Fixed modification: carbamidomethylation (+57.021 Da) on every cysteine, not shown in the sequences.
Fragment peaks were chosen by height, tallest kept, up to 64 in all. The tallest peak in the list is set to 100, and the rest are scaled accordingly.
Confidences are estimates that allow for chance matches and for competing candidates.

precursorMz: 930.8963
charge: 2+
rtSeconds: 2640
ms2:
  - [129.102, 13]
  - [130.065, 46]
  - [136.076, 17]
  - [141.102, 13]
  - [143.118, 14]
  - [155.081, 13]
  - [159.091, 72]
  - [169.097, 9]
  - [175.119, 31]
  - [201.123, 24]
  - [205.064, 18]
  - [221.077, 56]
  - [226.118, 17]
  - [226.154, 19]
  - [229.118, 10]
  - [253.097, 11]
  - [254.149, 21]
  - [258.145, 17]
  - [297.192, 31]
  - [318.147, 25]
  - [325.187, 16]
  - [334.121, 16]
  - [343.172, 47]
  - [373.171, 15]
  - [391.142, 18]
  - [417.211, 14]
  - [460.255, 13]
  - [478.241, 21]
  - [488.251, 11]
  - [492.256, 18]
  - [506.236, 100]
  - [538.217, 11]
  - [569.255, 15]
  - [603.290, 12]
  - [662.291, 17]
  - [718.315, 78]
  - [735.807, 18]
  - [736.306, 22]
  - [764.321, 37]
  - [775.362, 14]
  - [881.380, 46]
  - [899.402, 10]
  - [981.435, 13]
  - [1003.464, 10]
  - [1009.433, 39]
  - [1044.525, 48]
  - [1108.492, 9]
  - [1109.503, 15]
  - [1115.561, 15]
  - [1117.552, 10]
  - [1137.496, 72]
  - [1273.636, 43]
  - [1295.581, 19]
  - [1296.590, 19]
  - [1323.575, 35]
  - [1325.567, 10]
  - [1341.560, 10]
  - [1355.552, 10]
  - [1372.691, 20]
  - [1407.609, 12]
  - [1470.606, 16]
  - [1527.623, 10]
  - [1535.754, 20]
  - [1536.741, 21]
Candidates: {"RGEYPDYQQWM[Oxidation]GLSD": 0.99}
Mods: oxidation on M11
Elemental formula: C81H113N21O28S
Intensity explained: 62%
Backbone bonds with an ion: 11 of 14
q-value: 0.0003
Observed mass: 1859.778 Da
Peptide ends: one end was not made by the enzyme
Stretches of unproven order: R1-E3, S14-D15
Explained peaks: 136.076 (immonium Y); 159.091 (immonium W); 201.123 (internal-LS); 205.064 (internal-M[Oxidation]G); 221.077 (y2); 258.145 (internal-GLS); 318.147 (internal-M[Oxidation]GL); 334.121 (internal-WM[Oxidation]); 343.172 (b3); 373.171 (y4-H2O); 391.142 (internal-WM[Oxidation]G); 478.241 (a4); 506.236 (b4); 538.217 (y5); 569.255 (b9^2); 603.290 (b5); 662.291 (b10^2); 718.315 (b6); 735.807 (b11^2); 736.306 (b11^2 isotope); 764.321 (b12^2); 881.380 (b7); 981.435 (a8); 1009.433 (b8); 1109.503 (a9); 1137.496 (b9); 1295.581 (a10); 1296.590 (a10 isotope); 1323.575 (b10); 1355.552 (y11); 1470.606 (b11); 1527.623 (b12)

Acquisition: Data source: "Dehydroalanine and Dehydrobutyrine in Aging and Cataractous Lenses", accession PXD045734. The sample was prepared from Homo sapiens. Recorded for this sample: material: lens fiber cells; extract: urea-insoluble fraction; lens region: inner nucleus. Proteins were subjected to digestion with trypsin. Run on Q Exactive, fragmented with HCD.